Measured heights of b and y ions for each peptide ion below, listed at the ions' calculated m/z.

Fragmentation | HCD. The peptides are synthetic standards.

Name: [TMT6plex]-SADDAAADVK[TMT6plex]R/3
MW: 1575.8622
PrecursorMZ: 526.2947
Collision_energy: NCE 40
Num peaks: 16
175.119 33 y_1
316.226 100 y_3²⁺
317.202 10 b_1
373.740 10 y_4²⁺
444.777 8 y_6²⁺
480.295 90 y_7²⁺
503.266 27 b_3
537.809 28 y_8²⁺
618.293 75 b_4
630.841 11 y_10²⁺
631.445 8 y_3
689.330 48 b_5
760.367 24 b_6
831.405 8 b_7
888.546 9 y_6
946.432 42 b_8

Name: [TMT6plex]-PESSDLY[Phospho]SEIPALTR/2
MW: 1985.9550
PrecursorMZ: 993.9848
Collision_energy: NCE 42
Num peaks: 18
175.119 93 y_1
276.167 23 y_2
389.251 19 y_3
456.266 53 b_2
460.288 10 y_4
543.298 22 b_3
557.341 95 y_5
630.330 14 b_4
670.425 52 y_6
745.357 100 b_5
799.467 10 y_7
858.441 51 b_6
886.499 10 y_8
1101.470 12 b_7
1188.502 10 b_8
1242.613 24 y_10
1317.545 23 b_9
1430.629 6 b_10

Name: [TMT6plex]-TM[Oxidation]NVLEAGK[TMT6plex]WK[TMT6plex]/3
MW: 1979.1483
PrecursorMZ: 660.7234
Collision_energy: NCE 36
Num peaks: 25
331.218 47 b_1
376.276 67 y_1
460.310 13 y_3²⁺
478.253 7 b_2
488.821 37 y_4²⁺
524.339 100 y_5²⁺
562.355 67 y_2
588.861 30 y_6²⁺
592.296 17 b_3
645.403 50 y_7²⁺
691.365 17 b_4
694.937 20 y_8²⁺
709.908 13 b_9²⁺
751.958 30 y_9²⁺
802.947 10 b_10²⁺
804.449 13 b_5
825.476 7 y_10²⁺
919.613 7 y_3
933.491 17 b_6
976.634 40 y_4
1004.528 7 b_7
1047.672 37 y_5
1176.714 33 y_6
1289.798 23 y_7
1388.867 3 y_8

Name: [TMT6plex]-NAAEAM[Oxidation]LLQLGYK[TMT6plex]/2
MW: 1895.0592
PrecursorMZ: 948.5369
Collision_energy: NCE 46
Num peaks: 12
344.213 97 b_1
376.276 67 y_1
415.250 89 b_2
486.287 78 b_3
539.339 18 y_2
596.361 43 y_3
615.330 100 b_4
686.367 87 b_5
709.445 27 y_4
833.402 11 b_6
837.503 8 y_5
950.587 6 y_6